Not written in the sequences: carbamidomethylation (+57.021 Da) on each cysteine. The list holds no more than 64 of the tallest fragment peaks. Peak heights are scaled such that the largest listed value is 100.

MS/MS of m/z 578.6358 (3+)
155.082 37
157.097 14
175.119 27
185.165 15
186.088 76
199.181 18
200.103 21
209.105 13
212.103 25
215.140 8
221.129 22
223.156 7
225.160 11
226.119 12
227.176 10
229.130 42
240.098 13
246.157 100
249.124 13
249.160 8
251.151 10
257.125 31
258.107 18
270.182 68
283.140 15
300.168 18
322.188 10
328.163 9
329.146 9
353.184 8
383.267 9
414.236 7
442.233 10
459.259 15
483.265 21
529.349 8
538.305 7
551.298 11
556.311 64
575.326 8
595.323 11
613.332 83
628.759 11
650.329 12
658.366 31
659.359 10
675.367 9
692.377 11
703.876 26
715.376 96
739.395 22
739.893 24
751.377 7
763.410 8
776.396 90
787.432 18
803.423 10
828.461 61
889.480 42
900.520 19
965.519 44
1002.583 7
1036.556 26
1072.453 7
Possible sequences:
1. GAGAAGAELAHLGPVTDAR [99%]
PTMs: none | Elemental formula: C73H120N24O25 | Calculated mass: 1732.8856 Da | Matched intensity: 47% | From protein: Actin-interacting protein 1 (A0A8R2AI39) | Protein positions: 475-493 | Organism: Bombyx mori | Order not shown by the fragments: G1-A2, A7-E8, G13-D17
Explained peaks:
| m/z | ion |
|---|---|
| 246.157 | y2 |
| 715.376 | y7 |
| 186.088 | b3 |
| 828.461 | y8 |
| 965.519 | y9 |
| 229.130 | y2-NH3 |
| 257.125 | b4 |
| 175.119 | y1 |
| 703.876 | y14++ |
| 1036.556 | y10 |
| 739.893 | y15++ iso1 |
| 739.395 | y15++ |
| 483.265 | y9++ |
| 200.103 | int AGA |
| 258.107 | int GAE |
| 300.168 | a5 |
| 240.098 | int GAE-H2O |
| 803.423 | y17++ |
| 322.188 | int LAH |
| 675.367 | y13++ |
| 328.163 | b5 |
| 329.146 | int AGAE |
| 575.326 | y11++ |
| 751.377 | b10-H2O |

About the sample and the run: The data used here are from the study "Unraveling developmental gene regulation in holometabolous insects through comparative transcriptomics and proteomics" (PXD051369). Source organism: Bombyx mori. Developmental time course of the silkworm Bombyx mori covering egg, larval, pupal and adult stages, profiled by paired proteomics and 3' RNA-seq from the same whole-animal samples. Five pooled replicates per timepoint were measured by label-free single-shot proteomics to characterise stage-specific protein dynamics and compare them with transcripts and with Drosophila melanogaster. Sample details: material: whole animal; time: pupa, day 3 post-pupation; stage: pupa. The digesting enzyme was trypsin. Instrument: Orbitrap Exploris 480, HCD.